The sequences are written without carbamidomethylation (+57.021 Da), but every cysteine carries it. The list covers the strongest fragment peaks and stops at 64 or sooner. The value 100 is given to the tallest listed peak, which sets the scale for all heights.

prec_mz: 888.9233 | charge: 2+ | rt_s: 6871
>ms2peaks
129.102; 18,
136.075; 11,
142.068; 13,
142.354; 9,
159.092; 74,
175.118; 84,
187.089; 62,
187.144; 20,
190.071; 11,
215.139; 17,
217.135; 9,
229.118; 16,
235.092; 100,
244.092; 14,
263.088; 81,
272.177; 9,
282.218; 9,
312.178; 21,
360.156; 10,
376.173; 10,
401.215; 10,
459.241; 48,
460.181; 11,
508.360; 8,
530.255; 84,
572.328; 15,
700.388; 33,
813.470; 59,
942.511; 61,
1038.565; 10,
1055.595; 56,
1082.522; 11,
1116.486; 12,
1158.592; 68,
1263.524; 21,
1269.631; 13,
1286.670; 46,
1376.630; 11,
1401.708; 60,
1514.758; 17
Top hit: TLWLFDIDQDPEER 0.90
Precursor mass error: -2.6 ppm; Backbone bonds with an ion: 6 of 13; Species: Felis catus; Precursor neutral mass: 1775.832 Da; Order taken from the database: T1-L2, D6-D10, P11-E13
Peak annotations:
175.118: y1
530.255: y4
159.092: Imm-W
1263.524: y10
187.144: a2
215.139: b2
1116.486: y9
1376.630: y11
401.215: b3

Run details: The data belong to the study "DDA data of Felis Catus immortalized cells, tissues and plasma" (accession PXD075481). The biological material was derived from Felis catus. Tissue homogenized in 8 M urea, reduced (TCEP), alkylated (iodoacetamide), trypsin digested, C18 cleaned; nanoLC DDA on Q Exactive HF, mostly 4 h gradients, three replicate runs per tissue. Sample conditions: material: brain tissue; health: healthy. Protease used: trypsin. Fragmentation by HCD; spectra measured on Q Exactive HF.